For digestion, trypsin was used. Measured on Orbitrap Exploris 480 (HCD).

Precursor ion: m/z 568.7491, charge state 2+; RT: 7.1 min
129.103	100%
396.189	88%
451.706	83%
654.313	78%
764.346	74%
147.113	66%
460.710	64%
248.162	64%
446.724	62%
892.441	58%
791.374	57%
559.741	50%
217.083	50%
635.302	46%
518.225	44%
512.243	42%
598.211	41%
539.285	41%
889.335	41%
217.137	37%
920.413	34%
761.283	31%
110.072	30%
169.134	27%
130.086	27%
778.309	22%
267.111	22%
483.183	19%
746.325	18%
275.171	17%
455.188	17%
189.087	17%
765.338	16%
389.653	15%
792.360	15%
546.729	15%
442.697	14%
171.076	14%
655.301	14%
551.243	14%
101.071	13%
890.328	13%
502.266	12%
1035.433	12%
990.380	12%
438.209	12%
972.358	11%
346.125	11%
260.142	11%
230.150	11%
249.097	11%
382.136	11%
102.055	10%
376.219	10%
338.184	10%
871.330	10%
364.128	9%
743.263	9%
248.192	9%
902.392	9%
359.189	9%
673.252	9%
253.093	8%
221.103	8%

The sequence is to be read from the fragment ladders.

The precursor's neutral mass is 1135.484 Da, given m/z 568.7491 and charge 2+.

y series read C-terminus first; origin at water plus a proton (19.018):
y1 147.113: +128.095 = K
y2 248.162: +101.049 = T
y3 376.219: +128.057 = Q
y4 539.285: +163.066 = Y
y5 654.313: +115.028 = D
y6 791.374: +137.061 = H
y7 920.413: +129.039 = E
y8 1035.433: +115.020 = D
From the final y ion to the whole peptide (MH+): 101.06 = T

b ladder, starting at 1.007 for a proton, read from the N-terminus:
b2 217.083: +216.076 = a gap that could be C + L/I, or D + T, or E + S
b3 346.125: +129.042 = E
b4 483.183: +137.058 = H
b5 598.211: +115.028 = D
b6 761.283: +163.072 = Y
b7 889.335: +128.052 = Q
b8 990.380: +101.045 = T
Whole peptide (MH+, less water) minus the last b ion: 128.10 = K

Result: TDEHDYQTK, 1135.478 Da (calculated).

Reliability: 99%
Explained peaks: 101.071 -> Imm-Q, 102.055 -> Imm-E, 110.072 -> Imm-H, 129.103 -> y1-H2O, 130.086 -> y1-NH3, 147.113 -> y1, 189.087 -> a2, 217.083 -> b2, 230.150 -> y2-H2O, 248.162 -> y2, 249.097 -> int(EH-H2O), 253.093 -> int(HD), 267.111 -> int(EH), 346.125 -> b3, 359.189 -> y3-NH3, 364.128 -> int(DEH-H2O), 376.219 -> y3, 382.136 -> int(DEH), 396.189 -> y6++, 451.706 -> y7-H2O++, 455.188 -> a4, 460.710 -> y7++, 483.183 -> b4, 518.225 -> y8++, 539.285 -> y4, 559.741 -> parent-H2O++, 598.211 -> b5, 654.313 -> y5, 743.263 -> b6-H2O, 761.283 -> b6, 791.374 -> y6, 871.330 -> b7-H2O, 889.335 -> b7, 902.392 -> y7-H2O, 920.413 -> y7, 972.358 -> b8-H2O, 990.380 -> b8, 1035.433 -> y8
Probable second peptide in the scan: LMKEGTSDGAK (2+), giving 275.171 -> y3, 635.302 -> y7, 764.346 -> y8, 892.441 -> y9